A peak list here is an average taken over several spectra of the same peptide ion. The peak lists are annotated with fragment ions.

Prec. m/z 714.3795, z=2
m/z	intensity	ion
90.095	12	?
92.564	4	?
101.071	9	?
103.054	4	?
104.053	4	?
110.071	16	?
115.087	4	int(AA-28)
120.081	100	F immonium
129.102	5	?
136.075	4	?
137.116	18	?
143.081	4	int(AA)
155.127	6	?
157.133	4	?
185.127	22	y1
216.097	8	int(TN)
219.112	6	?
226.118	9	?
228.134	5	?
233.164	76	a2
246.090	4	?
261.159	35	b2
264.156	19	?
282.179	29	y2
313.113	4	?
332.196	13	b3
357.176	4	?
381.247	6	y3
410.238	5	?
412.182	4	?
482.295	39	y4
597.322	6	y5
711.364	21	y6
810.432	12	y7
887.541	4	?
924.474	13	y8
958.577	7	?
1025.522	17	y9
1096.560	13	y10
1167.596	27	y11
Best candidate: FIAATNVNDTVPR(+10)
Confidence in the match: very strong, 99%
Competing matches: nothing close
Calculated monoisotopic mass: 1426.7444 Da
Source protein: Threonine synthase (thrC, P00934)

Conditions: The biological material was derived from Escherichia coli. The technique used to fragment the peptides was HCD.